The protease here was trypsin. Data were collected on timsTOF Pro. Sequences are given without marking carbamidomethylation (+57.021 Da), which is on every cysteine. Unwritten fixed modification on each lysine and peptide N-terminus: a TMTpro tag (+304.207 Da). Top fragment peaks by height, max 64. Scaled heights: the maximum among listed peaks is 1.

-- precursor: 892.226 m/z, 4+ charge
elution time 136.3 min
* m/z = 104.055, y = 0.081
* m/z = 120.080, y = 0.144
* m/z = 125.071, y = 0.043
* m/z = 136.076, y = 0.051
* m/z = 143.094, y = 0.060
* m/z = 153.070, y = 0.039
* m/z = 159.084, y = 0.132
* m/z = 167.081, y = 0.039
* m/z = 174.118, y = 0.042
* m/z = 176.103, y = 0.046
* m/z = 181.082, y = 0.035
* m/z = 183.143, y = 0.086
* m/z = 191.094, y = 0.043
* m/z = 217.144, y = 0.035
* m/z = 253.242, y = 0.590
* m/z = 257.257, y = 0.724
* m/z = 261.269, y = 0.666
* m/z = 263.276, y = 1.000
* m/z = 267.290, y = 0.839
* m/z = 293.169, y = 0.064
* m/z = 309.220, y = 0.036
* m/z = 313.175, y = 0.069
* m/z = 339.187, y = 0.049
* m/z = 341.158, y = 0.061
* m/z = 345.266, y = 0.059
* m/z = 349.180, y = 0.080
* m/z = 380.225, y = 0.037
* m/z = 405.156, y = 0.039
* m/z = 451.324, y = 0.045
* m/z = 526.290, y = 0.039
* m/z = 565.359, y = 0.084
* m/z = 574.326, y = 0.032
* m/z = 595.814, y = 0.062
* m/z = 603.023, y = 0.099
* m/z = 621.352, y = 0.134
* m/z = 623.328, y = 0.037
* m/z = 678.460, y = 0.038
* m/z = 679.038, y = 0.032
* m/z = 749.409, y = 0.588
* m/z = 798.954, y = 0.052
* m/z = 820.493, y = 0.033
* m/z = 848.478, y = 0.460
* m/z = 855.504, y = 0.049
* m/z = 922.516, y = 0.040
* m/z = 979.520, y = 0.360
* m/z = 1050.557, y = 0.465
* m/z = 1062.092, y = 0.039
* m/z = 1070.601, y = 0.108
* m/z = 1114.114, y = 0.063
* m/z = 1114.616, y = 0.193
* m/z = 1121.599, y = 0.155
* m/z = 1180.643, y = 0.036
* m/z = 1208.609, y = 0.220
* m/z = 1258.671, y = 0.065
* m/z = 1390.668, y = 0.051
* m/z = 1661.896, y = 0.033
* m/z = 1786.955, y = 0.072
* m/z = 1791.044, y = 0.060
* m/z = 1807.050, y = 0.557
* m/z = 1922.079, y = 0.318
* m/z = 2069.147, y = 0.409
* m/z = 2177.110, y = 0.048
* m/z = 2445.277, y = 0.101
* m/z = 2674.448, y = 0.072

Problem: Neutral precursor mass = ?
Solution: In daltons, 3564.875, from (m/z − 1.00728) × 4.

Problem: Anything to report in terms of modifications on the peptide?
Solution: Modifications to report: none.

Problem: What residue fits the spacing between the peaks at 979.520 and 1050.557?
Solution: A difference of 71.037 is observed; it matches alanine (A), residue mass 71.037.

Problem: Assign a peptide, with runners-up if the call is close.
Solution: QSTQVMAASMSAFDPLKNQDEINK
Conf.: 99%

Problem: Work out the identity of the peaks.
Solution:
104.055,M immonium
120.080,F immonium
451.324,y_1
565.359,y_2
603.023,y_10^3+
621.352,b_3
749.409,b_4
798.954,y_8^2+
848.478,b_5
855.504,y_9^2+
922.516,y_5
979.520,b_6
1050.557,b_7
1062.092,y_13-NH3^2+
1070.601,y_13^2+
1114.114,y_14^2+
1121.599,b_8
1258.671,b_18^2+
1807.050,y_10
1922.079,y_11
2069.147,y_12
2445.277,y_16

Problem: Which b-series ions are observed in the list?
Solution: b3, b4, b5, b6, b7, b8 and b18.

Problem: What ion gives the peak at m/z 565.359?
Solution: m/z 565.359 is due to y_2, that is, the last 2 residues (NK), charge 1+.

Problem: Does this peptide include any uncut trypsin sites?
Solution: 1: after K17.

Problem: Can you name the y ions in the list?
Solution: y1, y2, y5, y8, y9, y10, y11, y12, y13, y14 and y16.